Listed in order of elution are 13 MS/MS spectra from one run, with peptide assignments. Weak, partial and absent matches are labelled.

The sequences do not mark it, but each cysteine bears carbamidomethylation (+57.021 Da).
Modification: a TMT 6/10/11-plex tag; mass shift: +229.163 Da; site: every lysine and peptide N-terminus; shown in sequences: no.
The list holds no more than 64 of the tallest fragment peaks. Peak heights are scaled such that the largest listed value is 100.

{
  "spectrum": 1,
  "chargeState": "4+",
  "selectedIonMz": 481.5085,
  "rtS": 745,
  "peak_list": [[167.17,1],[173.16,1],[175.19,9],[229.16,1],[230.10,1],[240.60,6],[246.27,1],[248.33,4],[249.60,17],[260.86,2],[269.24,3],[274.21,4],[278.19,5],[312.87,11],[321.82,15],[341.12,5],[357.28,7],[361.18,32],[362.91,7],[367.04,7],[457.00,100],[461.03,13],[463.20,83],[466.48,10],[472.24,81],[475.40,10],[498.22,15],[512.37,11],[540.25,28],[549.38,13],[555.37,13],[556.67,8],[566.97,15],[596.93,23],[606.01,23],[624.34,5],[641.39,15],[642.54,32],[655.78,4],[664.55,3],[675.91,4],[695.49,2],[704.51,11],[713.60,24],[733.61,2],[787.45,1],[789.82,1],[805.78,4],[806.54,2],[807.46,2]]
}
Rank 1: RRLS[Phospho]STSLASGHSVR
Confidence: 60%
Lower-ranked matches: RRLSS[Phospho]TSLASGHSVR [15%]; RRLSSTS[Phospho]LASGHSVR [15%]; RRLSST[Phospho]SLASGHSVR [5%]
Localization is not certain.
Fragment annotation for the leading candidate:
y1: 175.19
y2: 274.21
y3: 361.18
y4: 498.22
y5: 555.37
y5 2+: 278.19
y6: 642.54
y6 2+: 321.82
y7 2+: 357.28
b7 2+: 549.38
b8 2+: 606.01
b9 2+: 641.39
y6-H2O: 624.34
y7-H2O: 695.49
b4-H3PO4 2+: 362.91
b7-H2O 2+: 540.25
b8-H2O 2+: 596.93
b10-H2O 2+: 675.91
b11-H3PO4 2+: 664.55
b11-H2O 2+: 704.51
b11 2+ or y7: 713.60

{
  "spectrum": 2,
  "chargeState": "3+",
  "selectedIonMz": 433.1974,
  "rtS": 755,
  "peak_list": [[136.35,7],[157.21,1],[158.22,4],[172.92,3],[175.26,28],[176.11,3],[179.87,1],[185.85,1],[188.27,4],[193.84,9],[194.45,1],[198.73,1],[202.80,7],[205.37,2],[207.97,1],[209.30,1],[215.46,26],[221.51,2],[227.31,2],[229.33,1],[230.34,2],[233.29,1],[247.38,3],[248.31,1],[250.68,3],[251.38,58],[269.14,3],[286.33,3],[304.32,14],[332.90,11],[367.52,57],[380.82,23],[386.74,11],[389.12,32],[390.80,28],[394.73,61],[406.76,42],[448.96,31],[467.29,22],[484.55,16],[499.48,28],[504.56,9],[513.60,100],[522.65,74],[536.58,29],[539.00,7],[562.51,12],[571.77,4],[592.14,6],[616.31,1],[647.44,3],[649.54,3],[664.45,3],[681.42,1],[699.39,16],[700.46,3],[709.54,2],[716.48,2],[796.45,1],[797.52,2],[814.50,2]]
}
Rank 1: RDYS[Phospho]YER
Confidence: 99%
Mods: phosphorylation on S4
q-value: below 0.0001
Fragment annotation:
y1: 175.26
y2: 304.32
y3: 467.29
b1 2+: 193.84
b2 2+: 251.38
b3: 664.45
b3 2+: 332.90
b6 2+: 562.51
y1-NH3: 158.22
y2-H2O: 286.33
y5-H3PO4: 699.39
b3-NH3: 647.44
b4-H3PO4 2+: 367.52
b5-H3PO4 2+: 448.96
b6-H3PO4 2+: 513.60
Imm-Y: 136.35
y5-H3PO4 iso1: 700.46

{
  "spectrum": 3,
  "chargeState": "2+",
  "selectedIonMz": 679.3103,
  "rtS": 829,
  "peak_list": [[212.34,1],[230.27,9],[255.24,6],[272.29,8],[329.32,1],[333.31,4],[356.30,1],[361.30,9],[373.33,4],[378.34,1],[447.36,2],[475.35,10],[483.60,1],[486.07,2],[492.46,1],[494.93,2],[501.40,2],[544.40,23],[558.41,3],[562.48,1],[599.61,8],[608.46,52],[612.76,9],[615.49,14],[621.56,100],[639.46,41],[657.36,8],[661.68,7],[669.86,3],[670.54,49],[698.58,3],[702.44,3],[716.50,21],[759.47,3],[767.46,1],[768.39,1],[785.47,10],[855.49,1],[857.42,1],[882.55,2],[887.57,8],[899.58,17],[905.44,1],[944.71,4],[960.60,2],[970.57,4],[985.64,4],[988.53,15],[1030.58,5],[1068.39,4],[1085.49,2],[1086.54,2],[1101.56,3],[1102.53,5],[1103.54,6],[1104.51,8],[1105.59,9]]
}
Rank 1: MNS[Phospho]TGGQTPR
Confidence: 90%
Lower-ranked matches: MNST[Phospho]GGQTPR [5%]
Localization is not certain.
Mods: phosphorylation on S3
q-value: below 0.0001
Fragment annotation for the leading candidate:
y2: 272.29
y3: 373.33
y4: 501.40
y5: 558.41
y6: 615.49
y7: 716.50
b1: 361.30
b2: 475.35
b6: 857.42
b7: 985.64
b8: 1086.54
y2-NH3: 255.24
y7-H2O: 698.58
y8-H3PO4: 785.47
y9-H3PO4: 899.58
b3-H3PO4: 544.40
b5-H3PO4: 702.44
b6-H3PO4: 759.47
b7-H3PO4: 887.57
b8-H3PO4: 988.53
b8-H2O: 1068.39
a1: 333.31
a2: 447.36
prec-H2O 2+: 670.54

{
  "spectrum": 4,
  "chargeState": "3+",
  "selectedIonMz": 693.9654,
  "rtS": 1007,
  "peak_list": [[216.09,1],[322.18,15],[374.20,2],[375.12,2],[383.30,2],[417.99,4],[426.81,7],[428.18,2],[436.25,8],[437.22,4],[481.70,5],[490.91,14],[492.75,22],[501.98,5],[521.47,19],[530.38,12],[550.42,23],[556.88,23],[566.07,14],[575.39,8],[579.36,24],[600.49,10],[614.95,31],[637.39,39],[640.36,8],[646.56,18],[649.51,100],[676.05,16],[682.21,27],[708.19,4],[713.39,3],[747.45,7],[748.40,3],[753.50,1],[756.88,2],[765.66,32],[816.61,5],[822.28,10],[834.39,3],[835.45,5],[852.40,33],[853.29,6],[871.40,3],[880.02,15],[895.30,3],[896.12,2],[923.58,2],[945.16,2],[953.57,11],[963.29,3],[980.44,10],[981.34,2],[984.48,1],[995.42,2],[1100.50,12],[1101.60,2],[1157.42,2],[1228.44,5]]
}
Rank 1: DTEATS[Phospho]GEGASQSNNFR
Confidence: 90%
Lower-ranked matches: DTEAT[Phospho]SGEGASQSNNFR [5%]
Localization is not certain.
Mods: phosphorylation on S6
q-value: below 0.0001
Fragment annotation for the leading candidate:
y2: 322.18
y3: 436.25
y4: 550.42
y5: 637.39
y7: 852.40
y7 2+: 426.81
y8: 923.58
y9: 980.44
y9 2+: 490.91
b3: 575.39
b4: 646.56
b8: 1100.50
b9: 1157.42
b9 2+: 579.36
b10: 1228.44
b10 2+: 614.95
b15 2+: 880.02
y7-H2O: 834.39
y7-NH3: 835.45
b6-H3PO4: 816.61
b8-H3PO4 2+: 501.98
b9-H3PO4 2+: 530.38
b10-H3PO4 2+: 566.07
b11-H2O 2+: 649.51
b12-H2O 2+: 713.39
b13-H2O 2+: 756.88
y6 or b13 2+: 765.66
b16 2+ or b7-H2O: 953.57
y7 iso1: 853.29
y9 iso1: 981.34
b8 iso1: 1101.60

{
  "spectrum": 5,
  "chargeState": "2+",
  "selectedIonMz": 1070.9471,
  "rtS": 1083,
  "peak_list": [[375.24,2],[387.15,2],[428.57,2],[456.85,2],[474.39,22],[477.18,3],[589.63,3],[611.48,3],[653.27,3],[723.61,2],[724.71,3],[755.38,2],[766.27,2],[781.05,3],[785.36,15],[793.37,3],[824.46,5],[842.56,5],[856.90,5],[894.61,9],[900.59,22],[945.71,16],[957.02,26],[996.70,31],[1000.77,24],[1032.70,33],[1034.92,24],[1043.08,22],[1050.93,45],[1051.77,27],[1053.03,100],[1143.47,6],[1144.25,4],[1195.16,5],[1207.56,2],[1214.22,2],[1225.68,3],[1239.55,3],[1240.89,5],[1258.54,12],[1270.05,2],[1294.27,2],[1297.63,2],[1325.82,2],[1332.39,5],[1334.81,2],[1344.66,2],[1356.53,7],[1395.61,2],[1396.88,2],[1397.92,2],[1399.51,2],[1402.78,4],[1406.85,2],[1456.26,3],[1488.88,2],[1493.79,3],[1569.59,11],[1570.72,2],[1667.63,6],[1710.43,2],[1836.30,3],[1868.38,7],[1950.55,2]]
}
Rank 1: GAPSQDDES[Phospho]GGIEDSPDR
Confidence: 90%
Mods: phosphorylation on S9
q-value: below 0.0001
Fragment annotation:
y3: 387.15
y4: 474.39
y9: 945.71
y12: 1356.53
b6: 785.36
b7: 900.59
b14: 1667.63
y11-H3PO4: 1143.47
y12-H3PO4: 1258.54
b5-NH3: 653.27
b12-H3PO4: 1325.82
b14-H3PO4: 1569.59
a10: 1225.68
a12: 1395.61
b14-H3PO4 iso1: 1570.72

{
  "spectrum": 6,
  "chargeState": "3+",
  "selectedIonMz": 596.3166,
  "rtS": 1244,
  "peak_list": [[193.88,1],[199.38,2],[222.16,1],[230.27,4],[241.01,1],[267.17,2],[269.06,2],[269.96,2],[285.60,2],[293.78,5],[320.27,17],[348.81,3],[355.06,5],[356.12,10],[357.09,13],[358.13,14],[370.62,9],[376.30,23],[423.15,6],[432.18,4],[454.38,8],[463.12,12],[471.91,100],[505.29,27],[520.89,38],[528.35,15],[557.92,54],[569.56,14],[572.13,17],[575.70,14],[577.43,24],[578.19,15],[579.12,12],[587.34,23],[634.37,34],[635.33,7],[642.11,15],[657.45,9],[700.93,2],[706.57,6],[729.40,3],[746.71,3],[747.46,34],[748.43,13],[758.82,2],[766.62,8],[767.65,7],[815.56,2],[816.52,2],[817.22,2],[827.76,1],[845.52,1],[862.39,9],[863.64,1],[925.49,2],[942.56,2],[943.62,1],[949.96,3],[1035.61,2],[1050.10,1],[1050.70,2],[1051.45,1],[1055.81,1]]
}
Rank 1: RLAS[Phospho]TSDIEEK
Confidence: 98%
Mods: phosphorylation on S4
Fragment annotation:
y1: 376.30
y2: 505.29
y3: 634.37
y4: 747.46
y5: 862.39
b6: 925.49
b6 2+: 463.12
b7 2+: 520.89
b8 2+: 577.43
b9 2+: 642.11
b10 2+: 706.57
y4-H2O: 729.40
b4-H3PO4 2+: 320.27
b5-H3PO4 2+: 370.62
b6-H2O 2+: 454.38
b7-H3PO4: 942.56
b7-H3PO4 2+: 471.91
b8-H3PO4 2+: 528.35
b10-H3PO4 2+: 657.45
y3 iso1: 635.33
y4 iso1: 748.43
b7-H3PO4 iso1: 943.62

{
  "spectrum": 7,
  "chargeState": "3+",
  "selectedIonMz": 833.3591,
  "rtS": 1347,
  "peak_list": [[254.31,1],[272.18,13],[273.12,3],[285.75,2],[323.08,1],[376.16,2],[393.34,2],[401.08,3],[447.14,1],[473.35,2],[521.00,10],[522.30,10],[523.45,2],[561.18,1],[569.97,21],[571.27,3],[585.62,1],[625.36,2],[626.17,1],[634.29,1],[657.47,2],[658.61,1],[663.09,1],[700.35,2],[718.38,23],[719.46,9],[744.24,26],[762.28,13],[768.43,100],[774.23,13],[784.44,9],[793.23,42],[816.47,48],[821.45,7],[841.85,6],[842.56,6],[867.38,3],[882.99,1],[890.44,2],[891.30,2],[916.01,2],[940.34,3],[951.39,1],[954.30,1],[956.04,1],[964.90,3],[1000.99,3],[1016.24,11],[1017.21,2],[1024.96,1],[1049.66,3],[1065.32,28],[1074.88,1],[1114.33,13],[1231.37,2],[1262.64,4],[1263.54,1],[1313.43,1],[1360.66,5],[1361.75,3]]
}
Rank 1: YEPQS[Phospho]PGYEPRS[Phospho]PGYEPR
Confidence: 99%
Mods: phosphorylation on S5 and phosphorylation on S12
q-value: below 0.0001
Fragment annotation:
y2: 272.18
y3: 401.08
y6: 718.38
y9 2+: 569.97
y13 2+: 793.23
b2: 522.30
b9: 1360.66
b15 2+: 1049.66
b16 2+: 1114.33
y9-H3PO4 2+: 521.00
y10-H2O 2+: 625.36
b5-H3PO4: 816.47
b9-H3PO4: 1262.64
b12-H3PO4 2+: 841.85
b16-H3PO4 2+: 1065.32
y12 2+ or y13-H3PO4 2+: 744.24
b2 iso1: 523.45
y6 iso1: 719.46
b9-H3PO4 iso1: 1263.54
b9 iso1: 1361.75

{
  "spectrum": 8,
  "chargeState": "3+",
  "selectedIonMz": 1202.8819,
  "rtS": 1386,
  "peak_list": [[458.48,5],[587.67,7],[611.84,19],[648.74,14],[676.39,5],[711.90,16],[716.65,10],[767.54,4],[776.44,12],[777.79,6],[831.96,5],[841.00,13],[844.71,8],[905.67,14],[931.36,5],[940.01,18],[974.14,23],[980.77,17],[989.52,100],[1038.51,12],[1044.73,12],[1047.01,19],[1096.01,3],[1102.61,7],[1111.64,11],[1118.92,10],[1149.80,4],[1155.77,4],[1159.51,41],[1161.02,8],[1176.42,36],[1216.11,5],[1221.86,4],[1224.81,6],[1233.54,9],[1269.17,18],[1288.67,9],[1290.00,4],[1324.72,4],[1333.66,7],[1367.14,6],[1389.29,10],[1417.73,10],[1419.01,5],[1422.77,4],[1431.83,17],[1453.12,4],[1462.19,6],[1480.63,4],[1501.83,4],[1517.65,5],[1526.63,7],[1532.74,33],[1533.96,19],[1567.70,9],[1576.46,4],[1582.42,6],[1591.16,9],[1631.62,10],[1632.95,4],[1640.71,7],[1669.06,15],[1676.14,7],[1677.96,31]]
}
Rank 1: VEEEQEADEEDVS[Phospho]EEEAESKEGTNK
Confidence: 60%
Lower-ranked matches: VEEEQEADEEDVSEEEAES[Phospho]KEGTNK [35%]
Localization is not certain.
Fragment annotation for the leading candidate:
y4: 648.74
y5: 777.79
y7: 1221.86
y7 2+: 611.84
y9 2+: 711.90
y15 2+: 1096.01
y17 2+: 1224.81
b2: 458.48
b3: 587.67
b4: 716.65
b5: 844.71
b9: 1288.67
b10: 1417.73
b11: 1532.74
y15-H3PO4 2+: 1047.01
y18-H3PO4 2+: 1233.54
y22-H2O 2+: 1501.83
y23-H3PO4 2+: 1526.63
y24-H3PO4 2+: 1591.16
b7 or b16-H3PO4 2+: 1044.73

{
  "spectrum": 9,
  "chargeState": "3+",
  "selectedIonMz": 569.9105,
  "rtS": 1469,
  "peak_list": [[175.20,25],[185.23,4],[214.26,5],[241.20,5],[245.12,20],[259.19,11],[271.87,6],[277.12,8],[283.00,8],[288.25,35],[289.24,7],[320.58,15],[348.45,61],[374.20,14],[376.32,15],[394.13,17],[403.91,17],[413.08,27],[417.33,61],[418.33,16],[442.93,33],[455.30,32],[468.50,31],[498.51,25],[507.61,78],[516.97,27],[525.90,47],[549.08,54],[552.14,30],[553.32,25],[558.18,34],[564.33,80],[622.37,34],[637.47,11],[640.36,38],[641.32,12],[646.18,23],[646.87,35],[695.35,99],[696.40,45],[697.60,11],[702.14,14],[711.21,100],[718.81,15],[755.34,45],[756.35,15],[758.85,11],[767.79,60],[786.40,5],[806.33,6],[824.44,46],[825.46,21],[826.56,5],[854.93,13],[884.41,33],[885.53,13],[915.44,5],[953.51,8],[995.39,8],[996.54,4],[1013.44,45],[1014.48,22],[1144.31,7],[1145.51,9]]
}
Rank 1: GS[Phospho]VSDEEMM[Oxidation]ELR
Confidence: 85%
Lower-ranked matches: GSVS[Phospho]DEEMM[Oxidation]ELR [10%]
Localization is not certain.
Mods: phosphorylation on S2 and oxidation on M9
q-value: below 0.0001
Fragment annotation for the leading candidate:
y1: 175.20
y2: 288.25
y3: 417.33
y4: 564.33
y5: 695.35
y5 2+: 348.45
y6: 824.44
y6 2+: 413.08
y7: 953.51
b3 2+: 277.12
b4: 640.36
b5: 755.34
b6: 884.41
b6 2+: 442.93
b7: 1013.44
b7 2+: 507.61
b9 2+: 646.18
b11 2+: 767.79
y6-H2O: 806.33
y6-H2O 2+: 403.91
b3-H3PO4: 455.30
b4-H3PO4 2+: 271.87
b6-H3PO4: 786.40
b6-H3PO4 2+: 394.13
b7-H3PO4: 915.44
b7-H2O: 995.39
b7-H2O 2+: 498.51
b9-H2O 2+: 637.47
b11-H3PO4 2+: 718.81
a1: 259.19
y11 2+ or b10 2+: 711.21
y3 iso1: 418.33
b4 iso1: 641.32
y5 iso1: 696.40
b5 iso1: 756.35
y6 iso1: 825.46
b6 iso1: 885.53
b7-H2O iso1: 996.54
b7 iso1: 1014.48

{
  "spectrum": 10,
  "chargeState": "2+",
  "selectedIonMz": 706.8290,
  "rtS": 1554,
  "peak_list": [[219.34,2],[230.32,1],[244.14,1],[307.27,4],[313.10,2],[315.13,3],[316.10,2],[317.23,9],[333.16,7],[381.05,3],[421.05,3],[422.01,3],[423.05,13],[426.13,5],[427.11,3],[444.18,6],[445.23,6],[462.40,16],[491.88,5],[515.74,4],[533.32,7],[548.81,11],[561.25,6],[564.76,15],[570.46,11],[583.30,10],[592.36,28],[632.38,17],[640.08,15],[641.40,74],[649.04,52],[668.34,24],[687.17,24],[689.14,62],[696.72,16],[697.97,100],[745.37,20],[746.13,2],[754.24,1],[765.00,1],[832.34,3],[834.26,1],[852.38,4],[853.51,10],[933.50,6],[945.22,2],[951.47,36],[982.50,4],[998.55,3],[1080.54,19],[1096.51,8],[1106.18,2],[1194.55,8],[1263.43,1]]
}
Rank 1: S[Phospho]PSSPSVENSI
Confidence: 45%
Lower-ranked matches: SPSS[Phospho]PSVENSI [25%]; SPS[Phospho]SPSVENSI [25%]
Localization is not certain.
Fragment annotation for the leading candidate:
y2: 219.34
y3: 333.16
y4: 462.40
y5: 561.25
y7: 745.37
y8: 832.34
b4: 668.34
b6: 852.38
b7: 951.47
b8: 1080.54
b9: 1194.55
y3-H2O: 315.13
y4-H2O: 444.18
y10-H2O: 998.55
b4-H3PO4: 570.46
b7-H3PO4: 853.51
b7-H2O: 933.50
b8-H3PO4: 982.50
b9-H3PO4: 1096.51
prec-H2O 2+: 697.97

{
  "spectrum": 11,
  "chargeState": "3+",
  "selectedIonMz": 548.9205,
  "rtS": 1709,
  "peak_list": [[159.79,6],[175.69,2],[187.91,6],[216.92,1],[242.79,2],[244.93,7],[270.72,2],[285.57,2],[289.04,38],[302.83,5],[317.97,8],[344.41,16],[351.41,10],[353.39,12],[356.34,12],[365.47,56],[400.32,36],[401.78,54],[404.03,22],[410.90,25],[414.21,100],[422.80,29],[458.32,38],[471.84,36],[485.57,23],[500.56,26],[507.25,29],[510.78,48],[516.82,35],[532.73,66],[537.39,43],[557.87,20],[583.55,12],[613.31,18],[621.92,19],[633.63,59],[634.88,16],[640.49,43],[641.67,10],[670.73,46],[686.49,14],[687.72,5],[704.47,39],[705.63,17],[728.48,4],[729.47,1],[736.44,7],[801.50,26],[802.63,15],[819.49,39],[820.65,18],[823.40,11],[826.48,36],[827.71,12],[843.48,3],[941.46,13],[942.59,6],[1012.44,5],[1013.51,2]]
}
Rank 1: SS[Phospho]VGWDATEDLR
Confidence: 75%
Lower-ranked matches: S[Phospho]SVGWDATEDLR [25%]
Localization is not certain.
Fragment annotation for the leading candidate:
y5: 633.63
y6: 704.47
y7: 819.49
b3: 583.55
b4: 640.49
b5: 826.48
b6: 941.46
b7: 1012.44
b9 2+: 621.92
y7-H2O: 801.50
b3-H3PO4: 485.57
b5-H3PO4: 728.48
b6-H3PO4: 843.48
b10-H2O 2+: 670.73
b4 iso1: 641.67
y6 iso1: 705.63
b5-H3PO4 iso1: 729.47
y7-H2O iso1: 802.63
y7 iso1: 820.65
b6 iso1: 942.59
b7 iso1: 1013.51

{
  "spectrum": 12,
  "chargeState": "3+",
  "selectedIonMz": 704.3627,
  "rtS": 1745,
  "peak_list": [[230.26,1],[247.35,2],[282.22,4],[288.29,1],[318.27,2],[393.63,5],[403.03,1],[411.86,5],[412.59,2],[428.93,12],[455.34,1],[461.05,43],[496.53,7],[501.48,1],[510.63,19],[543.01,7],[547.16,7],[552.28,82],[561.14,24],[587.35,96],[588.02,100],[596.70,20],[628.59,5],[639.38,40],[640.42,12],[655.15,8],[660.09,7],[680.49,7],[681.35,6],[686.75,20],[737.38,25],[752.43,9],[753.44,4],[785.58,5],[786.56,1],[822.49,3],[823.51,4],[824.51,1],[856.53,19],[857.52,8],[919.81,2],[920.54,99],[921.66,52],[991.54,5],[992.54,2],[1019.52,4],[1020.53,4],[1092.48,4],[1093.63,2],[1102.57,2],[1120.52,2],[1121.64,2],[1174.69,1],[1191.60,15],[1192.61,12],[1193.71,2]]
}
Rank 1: VVQNDAYTAPALPSS[Phospho]IR
Confidence: 60%
Lower-ranked matches: VVQNDAYTAPALPS[Phospho]SIR [35%]
Localization is not certain.
Fragment annotation for the leading candidate:
y2: 288.29
y5: 639.38
y6: 752.43
y7: 823.51
y8: 920.54
y8 2+: 461.05
y9: 991.54
y9 2+: 496.53
y10: 1092.48
y11 2+: 628.59
b6: 856.53
b6 2+: 428.93
b7: 1019.52
b7 2+: 510.63
b8: 1120.52
b8 2+: 561.14
b9: 1191.60
b9 2+: 596.70
b11 2+: 680.49
b12 2+: 737.38
y8-H3PO4: 822.49
y8-H3PO4 2+: 411.86
b9-H2O 2+: 587.35
y5 iso1: 640.42
y6 iso1: 753.44
y7 iso1: 824.51
b6 iso1: 857.52
y8 iso1: 921.66
y9 iso1: 992.54
y10 iso1: 1093.63
b8 iso1: 1121.64
b9 iso1: 1192.61

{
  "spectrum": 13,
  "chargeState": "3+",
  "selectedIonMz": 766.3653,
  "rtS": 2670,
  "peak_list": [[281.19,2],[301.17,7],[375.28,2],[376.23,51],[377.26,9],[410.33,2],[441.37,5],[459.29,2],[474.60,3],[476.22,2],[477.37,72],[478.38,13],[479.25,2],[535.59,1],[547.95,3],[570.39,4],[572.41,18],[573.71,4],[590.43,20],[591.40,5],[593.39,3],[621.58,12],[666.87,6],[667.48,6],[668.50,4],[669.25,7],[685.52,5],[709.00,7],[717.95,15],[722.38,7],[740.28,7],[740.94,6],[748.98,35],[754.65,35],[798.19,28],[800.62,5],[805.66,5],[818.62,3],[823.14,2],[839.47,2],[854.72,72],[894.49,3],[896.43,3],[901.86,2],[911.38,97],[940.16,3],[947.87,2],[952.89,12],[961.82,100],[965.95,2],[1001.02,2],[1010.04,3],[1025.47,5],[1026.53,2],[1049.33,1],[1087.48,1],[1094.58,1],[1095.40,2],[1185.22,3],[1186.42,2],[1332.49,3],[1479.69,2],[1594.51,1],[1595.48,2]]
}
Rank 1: APS[Phospho]SDEECFFDLLTK
Confidence: 50%
Lower-ranked matches: APSS[Phospho]DEECFFDLLTK [50%]
Localization is not certain.
Fragment annotation for the leading candidate:
y1: 376.23
y2: 477.37
y3: 590.43
y5: 818.62
b1: 301.17
b6: 896.43
b7: 1025.47
b8 2+: 593.39
b9: 1332.49
b9 2+: 666.87
b10: 1479.69
b10 2+: 740.28
b11: 1594.51
b12 2+: 854.72
b13 2+: 911.38
b14 2+: 961.82
y3-H2O: 572.41
y4-H2O: 685.52
y5-H2O: 800.62
y7-H2O 2+: 547.95
b5-H3PO4: 669.25
b8-H3PO4: 1087.48
b11-H3PO4 2+: 748.98
b12-H3PO4 2+: 805.66
b11 2+ or b6-H3PO4: 798.19
b14-H2O 2+ or b14-NH3 2+: 952.89
y1 iso1: 377.26
y2 iso1: 478.38
y3 iso1: 591.40
b7 iso1: 1026.53

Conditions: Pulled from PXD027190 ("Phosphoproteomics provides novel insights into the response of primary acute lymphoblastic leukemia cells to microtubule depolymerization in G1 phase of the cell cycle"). The sample derives from Homo sapiens. RIPA lysis, FASP trypsin/LysC digestion, TMT10-plex labelling, TiO2 and Fe-NTA phosphopeptide enrichment, basic pH RP fractionation into 18 super-fractions, nanoLC C18, Orbitrap Fusion Lumos SPS-MS3. Experimental condition: strain: ALL-5 primary acute lymphoblastic leukemia cells; material: cells (G1 phase, elutriated); health: acute lymphoblastic leukemia; medium: Iscove's Modified Dulbecco's Medium with supplements; extract: phosphopeptide enriched (TiO2 and Fe-NTA). The digest was prepared with trypsin. The spectra were recorded on Orbitrap Fusion Lumos. Fragment tolerance: 0.5 m/z.